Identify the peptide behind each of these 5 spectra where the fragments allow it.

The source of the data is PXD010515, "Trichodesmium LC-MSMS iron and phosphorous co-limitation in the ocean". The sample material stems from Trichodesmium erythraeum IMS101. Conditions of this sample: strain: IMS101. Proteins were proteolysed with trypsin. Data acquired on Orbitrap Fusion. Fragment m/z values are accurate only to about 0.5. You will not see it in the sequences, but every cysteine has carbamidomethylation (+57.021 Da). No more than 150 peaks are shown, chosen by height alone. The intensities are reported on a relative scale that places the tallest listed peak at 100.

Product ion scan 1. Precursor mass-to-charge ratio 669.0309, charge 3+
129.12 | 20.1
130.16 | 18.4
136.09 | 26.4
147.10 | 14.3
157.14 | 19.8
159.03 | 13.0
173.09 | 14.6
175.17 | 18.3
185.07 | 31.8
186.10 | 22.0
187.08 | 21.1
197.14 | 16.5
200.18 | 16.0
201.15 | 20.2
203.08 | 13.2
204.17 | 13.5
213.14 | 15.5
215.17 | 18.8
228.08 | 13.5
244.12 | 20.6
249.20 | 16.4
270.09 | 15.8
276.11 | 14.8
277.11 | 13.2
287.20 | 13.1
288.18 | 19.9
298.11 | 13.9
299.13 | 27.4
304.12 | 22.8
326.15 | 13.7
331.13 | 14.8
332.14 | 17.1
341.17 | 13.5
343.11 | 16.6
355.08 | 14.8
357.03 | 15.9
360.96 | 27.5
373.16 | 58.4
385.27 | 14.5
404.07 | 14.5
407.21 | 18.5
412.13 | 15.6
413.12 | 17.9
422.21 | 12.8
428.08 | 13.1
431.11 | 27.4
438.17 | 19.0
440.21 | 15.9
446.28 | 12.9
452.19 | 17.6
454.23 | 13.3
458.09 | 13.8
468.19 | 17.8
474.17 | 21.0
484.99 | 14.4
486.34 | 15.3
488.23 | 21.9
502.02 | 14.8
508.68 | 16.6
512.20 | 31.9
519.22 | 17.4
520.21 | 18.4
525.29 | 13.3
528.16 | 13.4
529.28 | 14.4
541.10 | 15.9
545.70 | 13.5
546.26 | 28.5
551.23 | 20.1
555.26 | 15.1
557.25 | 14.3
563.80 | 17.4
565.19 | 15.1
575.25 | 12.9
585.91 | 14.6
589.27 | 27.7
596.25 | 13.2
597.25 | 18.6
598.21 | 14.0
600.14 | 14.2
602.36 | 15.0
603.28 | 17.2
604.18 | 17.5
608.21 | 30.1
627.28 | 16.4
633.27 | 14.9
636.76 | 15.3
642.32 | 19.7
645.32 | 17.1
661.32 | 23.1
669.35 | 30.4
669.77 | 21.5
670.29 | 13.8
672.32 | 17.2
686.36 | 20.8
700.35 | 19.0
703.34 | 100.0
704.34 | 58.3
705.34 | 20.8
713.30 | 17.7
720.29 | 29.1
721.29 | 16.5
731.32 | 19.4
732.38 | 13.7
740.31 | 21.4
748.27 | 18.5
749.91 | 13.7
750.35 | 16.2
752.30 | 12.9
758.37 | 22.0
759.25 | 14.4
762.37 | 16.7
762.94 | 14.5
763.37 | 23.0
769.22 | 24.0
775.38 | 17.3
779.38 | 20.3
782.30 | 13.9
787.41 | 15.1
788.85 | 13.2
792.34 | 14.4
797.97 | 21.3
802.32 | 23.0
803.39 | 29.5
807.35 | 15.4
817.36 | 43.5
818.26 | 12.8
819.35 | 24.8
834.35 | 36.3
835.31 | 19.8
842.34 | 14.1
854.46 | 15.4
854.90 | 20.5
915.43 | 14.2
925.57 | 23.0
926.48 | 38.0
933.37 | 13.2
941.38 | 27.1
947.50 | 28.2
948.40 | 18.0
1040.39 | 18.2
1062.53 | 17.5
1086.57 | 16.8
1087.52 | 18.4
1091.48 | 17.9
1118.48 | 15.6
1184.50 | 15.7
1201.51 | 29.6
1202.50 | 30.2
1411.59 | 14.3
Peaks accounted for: y1 = 175.17 | y2 = 288.18 | y4 = 488.23 | y5 = 589.27 | y6 = 703.34 | y7 = 802.32 | y8 = 915.43 | y10 = 1086.57 | y11 = 1201.51 | b3 = 299.13 | b4 = 412.13 | b6 = 596.25 | b12^2 = 602.36 | y6+i = 704.34
Sequence: LGQLALAHN(deam)GNLVNTAELR
Confidence: 80%
Next best: LGQLALAHNGN(deam)LVNTAELR (confidence 15%)

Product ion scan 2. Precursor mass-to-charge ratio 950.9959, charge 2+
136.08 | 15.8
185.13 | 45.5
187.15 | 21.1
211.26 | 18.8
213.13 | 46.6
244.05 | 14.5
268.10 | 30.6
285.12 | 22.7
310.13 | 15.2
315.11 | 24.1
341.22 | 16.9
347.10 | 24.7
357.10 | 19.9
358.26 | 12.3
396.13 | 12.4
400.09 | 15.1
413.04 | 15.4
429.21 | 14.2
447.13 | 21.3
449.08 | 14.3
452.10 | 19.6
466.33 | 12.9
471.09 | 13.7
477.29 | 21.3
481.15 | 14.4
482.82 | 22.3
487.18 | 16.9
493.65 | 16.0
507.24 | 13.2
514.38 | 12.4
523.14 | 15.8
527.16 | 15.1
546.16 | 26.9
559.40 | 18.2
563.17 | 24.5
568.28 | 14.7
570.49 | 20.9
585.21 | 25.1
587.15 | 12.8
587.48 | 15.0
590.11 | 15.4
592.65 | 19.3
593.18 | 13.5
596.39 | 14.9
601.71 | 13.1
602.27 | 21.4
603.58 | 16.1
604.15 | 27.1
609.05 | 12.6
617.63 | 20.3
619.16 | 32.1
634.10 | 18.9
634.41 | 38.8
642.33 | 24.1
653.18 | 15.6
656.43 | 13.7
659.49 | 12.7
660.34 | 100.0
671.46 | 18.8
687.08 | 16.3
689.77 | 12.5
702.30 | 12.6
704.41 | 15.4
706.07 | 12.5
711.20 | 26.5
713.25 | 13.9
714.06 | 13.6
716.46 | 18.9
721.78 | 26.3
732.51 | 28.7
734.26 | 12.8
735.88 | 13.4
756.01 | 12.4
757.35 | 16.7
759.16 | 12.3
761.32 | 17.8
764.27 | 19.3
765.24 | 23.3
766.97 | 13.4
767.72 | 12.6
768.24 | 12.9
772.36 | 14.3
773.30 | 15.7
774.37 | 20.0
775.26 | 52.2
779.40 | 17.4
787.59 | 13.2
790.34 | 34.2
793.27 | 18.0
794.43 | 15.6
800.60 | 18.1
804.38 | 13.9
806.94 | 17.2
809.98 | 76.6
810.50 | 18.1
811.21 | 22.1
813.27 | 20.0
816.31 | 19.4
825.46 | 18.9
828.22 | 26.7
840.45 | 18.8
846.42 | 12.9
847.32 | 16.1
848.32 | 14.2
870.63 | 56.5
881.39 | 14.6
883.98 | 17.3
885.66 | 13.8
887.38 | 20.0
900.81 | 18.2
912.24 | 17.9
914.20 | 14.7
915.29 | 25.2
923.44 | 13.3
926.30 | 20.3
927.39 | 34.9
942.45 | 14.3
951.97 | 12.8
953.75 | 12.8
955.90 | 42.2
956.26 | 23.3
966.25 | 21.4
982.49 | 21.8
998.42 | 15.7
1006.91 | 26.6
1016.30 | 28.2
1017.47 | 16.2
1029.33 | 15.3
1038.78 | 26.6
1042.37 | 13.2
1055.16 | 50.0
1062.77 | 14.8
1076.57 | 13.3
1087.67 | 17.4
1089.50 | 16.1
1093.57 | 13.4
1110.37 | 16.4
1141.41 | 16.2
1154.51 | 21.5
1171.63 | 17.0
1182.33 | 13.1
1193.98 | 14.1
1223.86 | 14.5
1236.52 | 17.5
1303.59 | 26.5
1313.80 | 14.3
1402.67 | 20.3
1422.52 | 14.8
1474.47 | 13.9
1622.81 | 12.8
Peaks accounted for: y3 = 347.10 | y5 = 563.17 | y6 = 660.34 | y7 = 774.37 | y8 = 887.38 | y10 = 1087.67 | y12 = 1303.59 | b2 = 213.13 | a2 = 185.13 | a7 = 671.46
Sequence: LVTLNGTDAQ(deam)INPSELSK
Confidence: 60%
Next best: LVTLNGTDAQIN(deam)PSELSK (confidence 20%); LVTLN(deam)GTDAQINPSELSK (confidence 15%)

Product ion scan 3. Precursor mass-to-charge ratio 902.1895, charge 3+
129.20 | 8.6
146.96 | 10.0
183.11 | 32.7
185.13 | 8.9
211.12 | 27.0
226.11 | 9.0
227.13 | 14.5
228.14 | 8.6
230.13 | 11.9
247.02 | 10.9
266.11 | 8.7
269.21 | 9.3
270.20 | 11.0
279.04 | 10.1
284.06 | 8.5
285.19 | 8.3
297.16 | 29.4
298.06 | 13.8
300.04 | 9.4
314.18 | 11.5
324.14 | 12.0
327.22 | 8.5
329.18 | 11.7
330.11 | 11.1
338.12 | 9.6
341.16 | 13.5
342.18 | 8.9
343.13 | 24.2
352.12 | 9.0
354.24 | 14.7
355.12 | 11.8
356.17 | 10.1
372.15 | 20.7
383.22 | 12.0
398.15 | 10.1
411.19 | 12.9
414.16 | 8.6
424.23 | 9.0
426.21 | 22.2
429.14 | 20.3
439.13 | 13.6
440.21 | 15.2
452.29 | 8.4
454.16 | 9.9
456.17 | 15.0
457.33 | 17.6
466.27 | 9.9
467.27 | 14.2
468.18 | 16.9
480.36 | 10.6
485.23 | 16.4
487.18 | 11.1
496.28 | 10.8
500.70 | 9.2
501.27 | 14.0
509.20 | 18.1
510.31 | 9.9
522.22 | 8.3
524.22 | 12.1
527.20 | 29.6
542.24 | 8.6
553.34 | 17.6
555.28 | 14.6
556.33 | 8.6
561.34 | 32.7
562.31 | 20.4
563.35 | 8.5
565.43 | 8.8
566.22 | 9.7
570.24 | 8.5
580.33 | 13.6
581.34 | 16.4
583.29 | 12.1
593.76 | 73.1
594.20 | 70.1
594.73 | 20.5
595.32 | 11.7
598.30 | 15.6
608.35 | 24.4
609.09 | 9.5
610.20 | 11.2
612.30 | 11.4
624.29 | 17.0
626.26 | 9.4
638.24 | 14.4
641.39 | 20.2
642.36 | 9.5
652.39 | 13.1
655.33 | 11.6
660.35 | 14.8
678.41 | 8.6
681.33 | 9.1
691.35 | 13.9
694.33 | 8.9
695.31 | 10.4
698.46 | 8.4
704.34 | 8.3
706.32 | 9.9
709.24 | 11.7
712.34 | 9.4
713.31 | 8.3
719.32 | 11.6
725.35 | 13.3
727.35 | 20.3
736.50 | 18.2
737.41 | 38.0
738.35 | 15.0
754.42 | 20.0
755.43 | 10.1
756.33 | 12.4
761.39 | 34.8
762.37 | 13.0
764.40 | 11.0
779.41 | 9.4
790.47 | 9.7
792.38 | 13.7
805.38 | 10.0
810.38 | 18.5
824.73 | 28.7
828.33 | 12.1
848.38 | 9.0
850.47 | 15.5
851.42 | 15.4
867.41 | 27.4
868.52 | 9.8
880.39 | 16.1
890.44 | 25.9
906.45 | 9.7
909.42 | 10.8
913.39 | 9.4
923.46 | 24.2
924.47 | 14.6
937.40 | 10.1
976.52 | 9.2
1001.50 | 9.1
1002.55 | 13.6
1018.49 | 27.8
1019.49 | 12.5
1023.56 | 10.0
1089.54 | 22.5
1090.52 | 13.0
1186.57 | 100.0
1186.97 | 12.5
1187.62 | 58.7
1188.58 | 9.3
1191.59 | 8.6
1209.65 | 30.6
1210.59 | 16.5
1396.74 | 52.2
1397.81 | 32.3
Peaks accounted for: y1 = 146.96 | y5 = 561.34 | y6 = 660.35 | y7 = 761.39 | y8 = 890.44 | y9 = 1018.49 | y10 = 1089.54 | y11 = 1186.57 | y11^2 = 593.76 | y13 = 1396.74 | b4 = 372.15 | b5 = 485.23 | b6 = 598.30 | b7 = 655.33 | b8 = 754.42 | b9 = 867.41 | b12 = 1209.65 | y3-H2O = 341.16 | y9-NH3 = 1001.50 | b5-NH3 = 468.18 | b7-NH3 = 638.24 | b8-NH3 = 737.41 | b9-NH3 = 850.47 | b12-H2O = 1191.59 | b8-NH3+i = 738.35 | b8+i = 755.43 | y7+i = 762.37 | b9+i = 868.52 | y9+i = 1019.49 | y10+i = 1090.52 | y13+i = 1397.81
Sequence: LGNSLIGVIINDVPLPAQETVTTLVK
Confidence: 99%

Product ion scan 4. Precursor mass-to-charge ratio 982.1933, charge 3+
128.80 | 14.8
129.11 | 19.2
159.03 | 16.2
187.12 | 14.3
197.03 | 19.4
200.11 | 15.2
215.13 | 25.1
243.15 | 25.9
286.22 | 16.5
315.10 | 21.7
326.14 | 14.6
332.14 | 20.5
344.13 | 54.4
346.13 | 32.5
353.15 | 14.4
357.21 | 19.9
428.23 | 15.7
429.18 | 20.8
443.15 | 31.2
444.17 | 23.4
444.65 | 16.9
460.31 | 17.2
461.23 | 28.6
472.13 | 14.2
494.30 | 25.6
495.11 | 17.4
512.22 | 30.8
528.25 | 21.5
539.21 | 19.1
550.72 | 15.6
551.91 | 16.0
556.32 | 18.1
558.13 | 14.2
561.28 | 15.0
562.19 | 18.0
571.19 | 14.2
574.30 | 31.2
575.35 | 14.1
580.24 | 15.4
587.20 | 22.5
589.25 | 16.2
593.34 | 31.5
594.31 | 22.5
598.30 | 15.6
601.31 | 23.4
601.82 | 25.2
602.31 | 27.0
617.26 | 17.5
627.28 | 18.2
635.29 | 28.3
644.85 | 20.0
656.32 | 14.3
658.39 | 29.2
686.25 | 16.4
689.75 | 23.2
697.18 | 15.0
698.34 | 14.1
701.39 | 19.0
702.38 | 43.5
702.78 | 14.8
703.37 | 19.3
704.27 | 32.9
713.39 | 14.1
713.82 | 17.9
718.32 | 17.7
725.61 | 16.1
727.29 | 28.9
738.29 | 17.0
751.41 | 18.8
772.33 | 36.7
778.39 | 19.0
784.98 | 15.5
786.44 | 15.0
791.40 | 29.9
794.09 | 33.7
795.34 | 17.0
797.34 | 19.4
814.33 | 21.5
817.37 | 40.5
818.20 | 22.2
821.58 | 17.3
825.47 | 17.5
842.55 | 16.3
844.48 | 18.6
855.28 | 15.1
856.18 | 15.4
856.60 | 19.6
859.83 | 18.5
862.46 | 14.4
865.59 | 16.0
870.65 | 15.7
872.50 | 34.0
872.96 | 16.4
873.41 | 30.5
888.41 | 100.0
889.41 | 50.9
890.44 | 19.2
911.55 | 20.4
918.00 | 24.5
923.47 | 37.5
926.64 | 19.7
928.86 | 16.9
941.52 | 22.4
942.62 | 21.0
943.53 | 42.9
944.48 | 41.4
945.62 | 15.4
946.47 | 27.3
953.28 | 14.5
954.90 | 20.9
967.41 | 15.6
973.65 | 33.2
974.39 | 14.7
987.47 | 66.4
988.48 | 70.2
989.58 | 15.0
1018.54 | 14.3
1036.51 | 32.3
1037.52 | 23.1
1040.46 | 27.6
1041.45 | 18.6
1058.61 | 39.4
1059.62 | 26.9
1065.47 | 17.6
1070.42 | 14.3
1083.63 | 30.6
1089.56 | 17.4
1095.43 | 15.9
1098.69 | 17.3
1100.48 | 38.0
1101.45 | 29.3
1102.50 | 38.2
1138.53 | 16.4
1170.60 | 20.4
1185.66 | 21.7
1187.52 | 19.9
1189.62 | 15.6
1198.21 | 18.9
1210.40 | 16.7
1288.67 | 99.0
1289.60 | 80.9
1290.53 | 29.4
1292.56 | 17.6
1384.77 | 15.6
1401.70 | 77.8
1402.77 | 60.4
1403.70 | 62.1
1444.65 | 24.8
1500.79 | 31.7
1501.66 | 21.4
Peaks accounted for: y3 = 332.14 | y4 = 461.23 | y5 = 574.30 | y6 = 702.38 | y8 = 872.50 | y9 = 943.53 | y10 = 1058.61 | y11 = 1187.52 | y12 = 1288.67 | y13 = 1401.70 | y14 = 1500.79 | b2 = 200.11 | b4 = 460.31 | b5 = 589.25 | b6 = 704.27 | b7 = 817.37 | b8 = 888.41 | b8^2 = 444.65 | b9 = 987.47 | b9^2 = 494.30 | b10 = 1100.48 | b10^2 = 550.72 | b11^2 = 601.31 | b13^2 = 658.39 | b15^2 = 772.33 | b20^2 = 1036.51 | b23^2 = 1185.66 | y1-H2O = 129.11 | y3-NH3 = 315.10 | y5-H2O = 556.32 | y11-NH3 = 1170.60 | a5 = 561.28 | b4-NH3 or y4-H2O = 443.15 | b6-H2O or y20^3 = 686.25 | y5+i = 575.35 | b7+i = 818.20 | b8+i = 889.41 | y10+i = 1059.62 | b10+i = 1101.45 | y12+i = 1289.60 | y13+i = 1402.77 | y14+i = 1501.66
Sequence: KAM(ox)LEDIAVLTGGQVITEDAGLKLENAK picked at isotope +1
Confidence: 50%
Next best: KAM(ox)LEDIAVLTGGQ(deam)VITEDAGLKLENAK (confidence 40%)

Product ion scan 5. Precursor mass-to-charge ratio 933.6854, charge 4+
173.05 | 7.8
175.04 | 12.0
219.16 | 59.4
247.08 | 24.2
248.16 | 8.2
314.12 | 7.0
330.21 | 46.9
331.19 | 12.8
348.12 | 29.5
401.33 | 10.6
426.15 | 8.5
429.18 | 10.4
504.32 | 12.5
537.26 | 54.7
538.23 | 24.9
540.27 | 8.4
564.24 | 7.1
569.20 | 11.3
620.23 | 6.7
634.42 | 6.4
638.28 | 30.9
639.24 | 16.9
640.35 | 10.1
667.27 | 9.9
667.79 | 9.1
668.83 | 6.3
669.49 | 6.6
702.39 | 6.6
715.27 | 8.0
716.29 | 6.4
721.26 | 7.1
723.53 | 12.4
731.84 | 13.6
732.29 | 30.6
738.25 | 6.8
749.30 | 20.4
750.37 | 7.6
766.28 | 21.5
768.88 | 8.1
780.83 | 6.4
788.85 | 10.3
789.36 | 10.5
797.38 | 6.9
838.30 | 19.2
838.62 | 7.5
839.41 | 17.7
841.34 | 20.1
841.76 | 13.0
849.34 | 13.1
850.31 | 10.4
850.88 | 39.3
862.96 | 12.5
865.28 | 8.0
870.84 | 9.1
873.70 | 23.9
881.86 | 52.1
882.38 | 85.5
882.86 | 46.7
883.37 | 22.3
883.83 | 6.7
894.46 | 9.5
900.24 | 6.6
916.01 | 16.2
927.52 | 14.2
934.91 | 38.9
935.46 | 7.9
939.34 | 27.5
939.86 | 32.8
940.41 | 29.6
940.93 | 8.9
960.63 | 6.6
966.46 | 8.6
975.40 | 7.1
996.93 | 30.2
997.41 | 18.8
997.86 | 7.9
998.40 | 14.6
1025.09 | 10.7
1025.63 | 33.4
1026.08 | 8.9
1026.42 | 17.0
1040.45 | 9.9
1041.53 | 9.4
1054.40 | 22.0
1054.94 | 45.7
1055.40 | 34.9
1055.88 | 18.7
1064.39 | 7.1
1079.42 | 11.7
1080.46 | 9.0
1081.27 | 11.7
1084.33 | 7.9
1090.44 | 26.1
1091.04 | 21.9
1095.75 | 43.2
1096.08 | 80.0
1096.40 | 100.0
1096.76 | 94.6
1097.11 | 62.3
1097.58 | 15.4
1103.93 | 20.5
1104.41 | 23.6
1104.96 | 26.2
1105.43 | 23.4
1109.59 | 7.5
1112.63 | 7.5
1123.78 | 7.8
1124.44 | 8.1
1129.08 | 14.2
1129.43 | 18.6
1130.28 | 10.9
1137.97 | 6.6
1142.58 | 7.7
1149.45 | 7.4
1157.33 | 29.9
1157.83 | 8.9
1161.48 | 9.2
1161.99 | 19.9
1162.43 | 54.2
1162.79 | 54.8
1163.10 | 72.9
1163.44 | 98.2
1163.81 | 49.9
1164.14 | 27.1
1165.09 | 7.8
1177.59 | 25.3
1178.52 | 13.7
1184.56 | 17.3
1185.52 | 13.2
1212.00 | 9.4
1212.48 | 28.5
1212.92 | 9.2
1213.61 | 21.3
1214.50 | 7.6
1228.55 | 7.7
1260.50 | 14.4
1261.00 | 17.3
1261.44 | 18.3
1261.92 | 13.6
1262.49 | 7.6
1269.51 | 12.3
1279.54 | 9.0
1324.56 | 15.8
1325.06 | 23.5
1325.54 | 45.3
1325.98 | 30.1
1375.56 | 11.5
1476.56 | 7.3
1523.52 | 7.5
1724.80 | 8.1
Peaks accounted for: y1 = 175.04 | y4 = 537.26 | y6 = 749.30 | y10 = 1177.59 | y15^2 = 881.86 | y17^2 = 996.93 | y18^2 = 1054.94 | y19^2 = 1104.41 | y20^2 = 1161.99 | y21^2 = 1212.00 | y22^2 = 1261.00 | y24^2 = 1325.06 | y30^3 = 1096.08 | y31^3 = 1129.08 | y32^3 = 1162.79 | b2 = 247.08 | b3 = 348.12 | b32^3 = 1163.10 | y5-H2O = 634.42 | b4-H2O = 429.18 | b7-H2O = 797.38 | b11-NH3 = 1124.44 | a2 = 219.16 | b3-H2O or b6^2 = 330.21 | y6-NH3 or y12^2 = 732.29 | y4+i = 538.23 | y6+i = 750.37 | y10+i = 1178.52
Sequence: FVTVPDRGPN(deam)GAPTDVDDDGENERPFALPDYQAR
Confidence: 55%
Next best: FVTVPDRGPNGAPTDVDDDGEN(deam)ERPFALPDYQAR (confidence 25%); FVTVPDR(cit)GPNGAPTDVDDDGENERPFALPDYQAR (confidence 5%)